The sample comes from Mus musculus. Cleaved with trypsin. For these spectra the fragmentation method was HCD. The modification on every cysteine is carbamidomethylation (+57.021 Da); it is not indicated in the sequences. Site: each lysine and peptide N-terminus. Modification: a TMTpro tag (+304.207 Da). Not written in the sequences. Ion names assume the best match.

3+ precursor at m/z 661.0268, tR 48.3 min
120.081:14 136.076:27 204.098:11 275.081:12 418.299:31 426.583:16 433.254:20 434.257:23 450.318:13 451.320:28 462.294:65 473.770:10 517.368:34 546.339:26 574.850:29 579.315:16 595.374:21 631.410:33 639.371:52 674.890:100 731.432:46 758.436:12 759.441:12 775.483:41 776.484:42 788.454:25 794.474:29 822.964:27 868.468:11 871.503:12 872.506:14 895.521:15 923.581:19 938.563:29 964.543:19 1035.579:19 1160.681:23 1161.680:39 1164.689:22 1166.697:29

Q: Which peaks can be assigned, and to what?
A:
923.581	b3
462.294	b3^2+
574.850	b5^2+
639.371	b6^2+
674.890	b7^2+
731.432	b8^2+
788.454	b9^2+
868.468	b10^2+

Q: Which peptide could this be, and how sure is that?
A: KADPQEAINCLN (confident)

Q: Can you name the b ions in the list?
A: b3, b5, b6, b7, b8, b9 and b10.

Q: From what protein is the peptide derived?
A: Beta-soluble NSF attachment protein (Napb, P28663), residues 94 to 105.